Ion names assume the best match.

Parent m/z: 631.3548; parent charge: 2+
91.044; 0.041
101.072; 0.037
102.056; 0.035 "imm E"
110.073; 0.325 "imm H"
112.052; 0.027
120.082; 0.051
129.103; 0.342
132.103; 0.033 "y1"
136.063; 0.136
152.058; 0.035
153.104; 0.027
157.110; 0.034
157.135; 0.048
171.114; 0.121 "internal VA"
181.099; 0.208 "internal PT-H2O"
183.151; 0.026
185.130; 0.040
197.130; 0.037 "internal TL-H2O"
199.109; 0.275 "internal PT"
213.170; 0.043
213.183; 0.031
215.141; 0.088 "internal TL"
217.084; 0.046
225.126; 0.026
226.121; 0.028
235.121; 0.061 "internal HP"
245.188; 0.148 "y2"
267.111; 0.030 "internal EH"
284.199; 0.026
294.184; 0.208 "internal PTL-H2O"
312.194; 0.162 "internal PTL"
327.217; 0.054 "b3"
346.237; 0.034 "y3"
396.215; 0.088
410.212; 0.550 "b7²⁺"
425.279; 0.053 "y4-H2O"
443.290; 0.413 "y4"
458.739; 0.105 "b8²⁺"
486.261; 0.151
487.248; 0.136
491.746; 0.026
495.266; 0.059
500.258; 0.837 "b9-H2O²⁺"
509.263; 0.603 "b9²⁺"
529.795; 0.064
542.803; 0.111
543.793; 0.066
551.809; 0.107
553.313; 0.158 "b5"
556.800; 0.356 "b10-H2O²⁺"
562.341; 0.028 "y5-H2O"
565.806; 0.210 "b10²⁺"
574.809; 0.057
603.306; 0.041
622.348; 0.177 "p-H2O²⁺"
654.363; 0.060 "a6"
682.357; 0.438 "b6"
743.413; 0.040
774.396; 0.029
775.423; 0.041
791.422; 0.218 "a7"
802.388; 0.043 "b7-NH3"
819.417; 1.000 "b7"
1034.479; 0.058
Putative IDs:
* RVAPEEHPTLL (0.99)
Chemical formula: C56H92N16O17
Calculated mass: 1260.6826 Da
Backbone bonds with an ion: 7 of 10
Measured neutral mass: 1260.695 Da
Residues whose order the peaks leave open: R1-A3, P4-E5

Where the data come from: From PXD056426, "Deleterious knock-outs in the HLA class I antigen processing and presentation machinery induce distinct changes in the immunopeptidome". Sample organism: Homo sapiens. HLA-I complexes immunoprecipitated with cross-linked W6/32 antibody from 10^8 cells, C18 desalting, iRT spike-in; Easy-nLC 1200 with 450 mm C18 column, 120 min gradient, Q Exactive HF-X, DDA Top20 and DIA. Experimental condition: strain: HAP1; material: cultured cells; extract: HLA class I immunopeptides (W6/32 immunoprecipitation). There was no protease digestion in this experiment. Tandem mass spectra were obtained by HCD.